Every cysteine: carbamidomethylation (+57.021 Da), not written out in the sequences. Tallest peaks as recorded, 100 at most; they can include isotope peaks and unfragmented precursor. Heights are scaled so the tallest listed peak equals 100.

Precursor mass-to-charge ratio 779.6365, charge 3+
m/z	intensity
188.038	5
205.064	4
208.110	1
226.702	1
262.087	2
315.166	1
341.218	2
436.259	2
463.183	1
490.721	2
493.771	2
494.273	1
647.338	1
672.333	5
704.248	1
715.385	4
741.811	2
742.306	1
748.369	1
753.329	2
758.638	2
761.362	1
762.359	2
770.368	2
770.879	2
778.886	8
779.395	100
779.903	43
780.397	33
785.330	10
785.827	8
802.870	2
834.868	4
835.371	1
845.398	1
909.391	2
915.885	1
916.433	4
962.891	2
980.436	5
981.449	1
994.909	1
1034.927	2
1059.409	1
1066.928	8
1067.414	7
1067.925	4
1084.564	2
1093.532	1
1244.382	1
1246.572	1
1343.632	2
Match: GM[Oxidation]GSCCVSGCGDIAM[Oxidation]DEENKK (high)
Modifications: oxidation on M2 and oxidation on M15
Elemental formula: C87H145N27O38S5
Calculated monoisotopic mass: 2335.8847 Da
Precursor mass error: +1.3 ppm
Bonds covered: 11 of 20
Observed mass: 2335.888 Da
Peak annotations:
m/z 205.064: b2
m/z 262.087: b3
m/z 315.166: y5-18^2
m/z 490.721: y8^2
m/z 647.338: y5
m/z 704.248: b7-64
m/z 741.811: y13^2
m/z 742.306: y13^2 iso1
m/z 753.329: y14-64^2
m/z 762.359: y6
m/z 785.330: y14^2
m/z 785.827: y14^2 iso1
m/z 802.870: y15-64^2
m/z 834.868: y15^2
m/z 835.371: y15^2 iso1
m/z 845.398: y7-64
m/z 909.391: y7
m/z 916.433: y8-64
m/z 962.891: y17-64^2
m/z 980.436: y8
m/z 994.909: y17^2
m/z 1034.927: y19-64^2
m/z 1066.928: y19^2
m/z 1093.532: y9
m/z 1244.382: b12

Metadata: The digesting enzyme was trypsin.